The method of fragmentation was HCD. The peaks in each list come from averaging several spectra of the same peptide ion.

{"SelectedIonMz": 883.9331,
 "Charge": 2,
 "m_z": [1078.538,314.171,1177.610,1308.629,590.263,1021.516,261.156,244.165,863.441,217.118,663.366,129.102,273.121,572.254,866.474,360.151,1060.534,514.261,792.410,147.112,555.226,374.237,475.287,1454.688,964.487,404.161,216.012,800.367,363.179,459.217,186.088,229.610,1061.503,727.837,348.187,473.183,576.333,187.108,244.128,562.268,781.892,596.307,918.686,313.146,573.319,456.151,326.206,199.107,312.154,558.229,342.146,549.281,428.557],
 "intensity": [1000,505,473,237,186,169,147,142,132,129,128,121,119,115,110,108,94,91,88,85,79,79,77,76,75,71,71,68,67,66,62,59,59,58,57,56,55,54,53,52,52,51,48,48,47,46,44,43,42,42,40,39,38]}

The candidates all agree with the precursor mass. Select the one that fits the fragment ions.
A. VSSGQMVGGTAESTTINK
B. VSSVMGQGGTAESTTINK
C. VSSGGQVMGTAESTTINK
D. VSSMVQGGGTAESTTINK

A (VSSGQMVGGTAESTTINK).

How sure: firm, 99%
What each peak is: y1 at 147.112, y2 at 261.156, y3 at 374.237, y4 at 475.287, y5 at 576.333, y6 at 663.366, y7 at 792.410, y8 at 863.441, y9 at 964.487, y10 at 1021.516, y11 at 1078.538, y12 at 1177.610, y13 at 1308.629, b2 at 187.108, b5 at 459.217, b6 at 590.263, y1-18 at 129.102, y2-17 at 244.128, y11-18 at 1060.534, y11-17 at 1061.503, y16-18^2 at 781.892, b4-18 at 313.146, b6-18 at 572.254, a6 at 562.268, int(GQ) at 186.088, int(SGQ) at 273.121, int(SSGQ) at 360.151, int(SGQM) at 404.161